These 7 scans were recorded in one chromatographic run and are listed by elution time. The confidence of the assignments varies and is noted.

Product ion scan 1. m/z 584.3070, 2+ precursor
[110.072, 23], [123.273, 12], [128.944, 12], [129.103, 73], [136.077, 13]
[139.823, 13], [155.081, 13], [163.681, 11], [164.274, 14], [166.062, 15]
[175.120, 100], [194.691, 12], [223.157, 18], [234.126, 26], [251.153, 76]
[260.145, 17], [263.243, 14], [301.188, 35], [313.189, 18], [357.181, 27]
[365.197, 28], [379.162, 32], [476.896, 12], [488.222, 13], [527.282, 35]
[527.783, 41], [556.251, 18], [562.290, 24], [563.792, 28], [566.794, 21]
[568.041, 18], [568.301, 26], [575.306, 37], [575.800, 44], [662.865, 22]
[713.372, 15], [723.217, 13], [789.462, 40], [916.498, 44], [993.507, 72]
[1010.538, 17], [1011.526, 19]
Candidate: unassigned

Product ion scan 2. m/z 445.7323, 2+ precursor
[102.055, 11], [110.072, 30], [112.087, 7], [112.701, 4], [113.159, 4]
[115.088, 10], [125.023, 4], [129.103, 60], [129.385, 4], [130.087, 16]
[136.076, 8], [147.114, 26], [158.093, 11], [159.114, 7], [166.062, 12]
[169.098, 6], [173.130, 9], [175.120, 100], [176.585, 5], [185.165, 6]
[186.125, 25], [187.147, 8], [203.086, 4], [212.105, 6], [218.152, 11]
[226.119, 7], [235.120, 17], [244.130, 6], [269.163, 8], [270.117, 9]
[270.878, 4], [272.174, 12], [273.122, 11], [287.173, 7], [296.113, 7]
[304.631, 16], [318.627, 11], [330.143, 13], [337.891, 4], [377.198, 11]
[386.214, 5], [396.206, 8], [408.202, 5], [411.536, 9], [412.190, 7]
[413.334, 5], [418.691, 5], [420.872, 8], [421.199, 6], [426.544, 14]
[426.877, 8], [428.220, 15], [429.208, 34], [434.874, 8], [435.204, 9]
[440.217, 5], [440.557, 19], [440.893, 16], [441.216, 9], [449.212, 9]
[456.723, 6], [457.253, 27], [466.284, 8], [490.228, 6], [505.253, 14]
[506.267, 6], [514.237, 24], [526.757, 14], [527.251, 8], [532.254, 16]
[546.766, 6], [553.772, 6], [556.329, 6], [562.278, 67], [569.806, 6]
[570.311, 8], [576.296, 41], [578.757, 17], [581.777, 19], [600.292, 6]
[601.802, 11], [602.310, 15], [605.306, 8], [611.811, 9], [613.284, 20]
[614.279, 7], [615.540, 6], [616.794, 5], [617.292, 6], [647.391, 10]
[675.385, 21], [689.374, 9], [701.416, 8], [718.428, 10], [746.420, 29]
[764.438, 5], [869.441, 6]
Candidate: GGSLAQAMR
Estimated probability: 80%
Explained peaks:
- 112.087: Imm-R-NH3
- 158.093: y(1)-NH3
- 175.120: y(1)
- 377.198: y(3)
- 505.253: y(4)
- 576.296: y(5)
- 689.374: y(6)

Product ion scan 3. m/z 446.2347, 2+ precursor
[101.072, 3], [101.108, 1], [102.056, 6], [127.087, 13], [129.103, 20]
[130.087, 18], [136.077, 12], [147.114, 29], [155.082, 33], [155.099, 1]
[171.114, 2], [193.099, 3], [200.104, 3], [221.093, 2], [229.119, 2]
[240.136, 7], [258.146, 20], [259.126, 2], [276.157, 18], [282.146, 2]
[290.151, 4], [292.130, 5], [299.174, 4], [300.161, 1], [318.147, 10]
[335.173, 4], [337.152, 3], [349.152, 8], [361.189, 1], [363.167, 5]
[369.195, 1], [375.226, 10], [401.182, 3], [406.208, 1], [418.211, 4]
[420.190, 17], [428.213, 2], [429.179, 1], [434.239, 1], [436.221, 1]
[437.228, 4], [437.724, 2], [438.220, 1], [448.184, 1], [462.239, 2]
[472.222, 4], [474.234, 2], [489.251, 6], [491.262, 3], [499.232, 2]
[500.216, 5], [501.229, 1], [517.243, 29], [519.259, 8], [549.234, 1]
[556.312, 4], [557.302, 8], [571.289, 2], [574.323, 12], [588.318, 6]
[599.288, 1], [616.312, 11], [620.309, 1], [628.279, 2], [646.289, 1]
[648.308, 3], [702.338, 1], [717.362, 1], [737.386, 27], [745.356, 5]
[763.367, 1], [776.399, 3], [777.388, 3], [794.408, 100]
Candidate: unknown

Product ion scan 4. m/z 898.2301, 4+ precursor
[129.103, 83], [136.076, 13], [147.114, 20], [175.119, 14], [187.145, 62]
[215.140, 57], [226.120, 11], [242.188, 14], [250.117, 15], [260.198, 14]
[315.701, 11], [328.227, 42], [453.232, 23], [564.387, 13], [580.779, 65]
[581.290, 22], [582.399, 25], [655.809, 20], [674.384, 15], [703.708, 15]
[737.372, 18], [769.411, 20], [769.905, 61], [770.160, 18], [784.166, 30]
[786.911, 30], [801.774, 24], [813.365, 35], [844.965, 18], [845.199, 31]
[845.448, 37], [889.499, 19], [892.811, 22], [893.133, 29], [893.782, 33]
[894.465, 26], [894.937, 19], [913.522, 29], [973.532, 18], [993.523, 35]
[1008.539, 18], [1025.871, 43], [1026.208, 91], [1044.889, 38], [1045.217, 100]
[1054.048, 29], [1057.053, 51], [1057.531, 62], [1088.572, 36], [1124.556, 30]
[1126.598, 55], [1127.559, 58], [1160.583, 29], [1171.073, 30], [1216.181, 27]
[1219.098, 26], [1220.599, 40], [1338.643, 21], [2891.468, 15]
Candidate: unknown

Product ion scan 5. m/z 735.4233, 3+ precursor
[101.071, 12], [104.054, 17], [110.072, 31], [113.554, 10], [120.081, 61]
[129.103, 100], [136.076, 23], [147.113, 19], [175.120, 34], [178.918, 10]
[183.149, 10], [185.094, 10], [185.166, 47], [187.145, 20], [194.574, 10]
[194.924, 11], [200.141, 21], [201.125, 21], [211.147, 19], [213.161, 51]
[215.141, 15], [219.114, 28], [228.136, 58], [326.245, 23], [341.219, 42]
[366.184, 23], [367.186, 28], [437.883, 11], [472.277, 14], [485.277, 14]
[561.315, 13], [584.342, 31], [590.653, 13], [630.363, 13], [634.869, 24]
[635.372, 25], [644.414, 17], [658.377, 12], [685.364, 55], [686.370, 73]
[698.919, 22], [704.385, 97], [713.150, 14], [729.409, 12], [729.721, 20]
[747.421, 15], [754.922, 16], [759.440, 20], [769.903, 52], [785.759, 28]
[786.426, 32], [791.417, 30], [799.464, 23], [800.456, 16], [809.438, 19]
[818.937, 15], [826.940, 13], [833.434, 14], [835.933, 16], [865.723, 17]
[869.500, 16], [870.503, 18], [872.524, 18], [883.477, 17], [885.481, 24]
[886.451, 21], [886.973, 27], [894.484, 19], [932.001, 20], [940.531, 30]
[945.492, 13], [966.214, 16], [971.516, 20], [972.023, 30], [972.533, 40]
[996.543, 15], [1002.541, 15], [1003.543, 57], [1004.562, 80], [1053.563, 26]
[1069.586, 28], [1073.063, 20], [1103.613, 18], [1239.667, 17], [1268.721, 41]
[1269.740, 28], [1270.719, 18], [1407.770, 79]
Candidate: LVILNLMPAK[Acetyl]EATETHLLR
Estimated probability: 95%
Chemical formula: C99H170N26O28S
Mass error: +3.7 ppm
Matched intensity: 27%
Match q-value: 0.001
Protein's organism: Acididesulfobacillus acetoxydans
Explained peaks:
- 104.054: Imm-M
- 110.072: Imm-H
- 175.120: y(1)
- 185.166: a(2)
- 213.161: b(2)
- 326.245: b(3)
- 341.219: int(ILN)
- 704.385: y(12)^2
- 729.409: parent-H2O^3
- 769.903: y(13)^2
- 869.500: y(7)
- 870.503: y(7) iso1
- 883.477: y(15)^2
- 940.531: y(8)
- 996.543: y(17)^2
- 1069.586: y(9)
- 1239.667: y(10)
- 1407.770: y(12)
Probable second peptide in the scan: VDKGLAPLSDGVQMMKPIADLDDLLKR (4+), giving b(6) 584.342, y(5) 644.414, y(6) 759.440, y(7) 872.524, b(11) 1053.563, y(11) 1268.721

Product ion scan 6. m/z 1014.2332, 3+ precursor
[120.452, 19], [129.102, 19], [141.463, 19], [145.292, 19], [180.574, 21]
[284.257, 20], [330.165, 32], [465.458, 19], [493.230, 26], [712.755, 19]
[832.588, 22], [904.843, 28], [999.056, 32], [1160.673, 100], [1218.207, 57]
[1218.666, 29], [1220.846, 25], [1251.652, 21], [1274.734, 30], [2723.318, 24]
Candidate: unassigned

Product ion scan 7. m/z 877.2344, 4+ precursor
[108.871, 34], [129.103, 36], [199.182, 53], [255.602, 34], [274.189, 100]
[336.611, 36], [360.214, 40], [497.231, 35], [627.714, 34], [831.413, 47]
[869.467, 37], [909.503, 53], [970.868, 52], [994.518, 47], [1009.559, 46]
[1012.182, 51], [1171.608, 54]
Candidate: unidentified

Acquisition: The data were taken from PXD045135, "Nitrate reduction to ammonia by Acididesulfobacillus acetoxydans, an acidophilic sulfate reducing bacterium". The sample material stems from Acididesulfobacillus acetoxydans. Experimental condition: strain: DSM 29876; material: cells; medium: anoxic basal medium with glycerol and yeast extract; time: mid-exponential phase; treatment: nitrate as electron acceptor (20 mM nitrate). Cleavage enzyme: trypsin. Peptides were fragmented with HCD and the spectra were recorded on Orbitrap Exploris 480.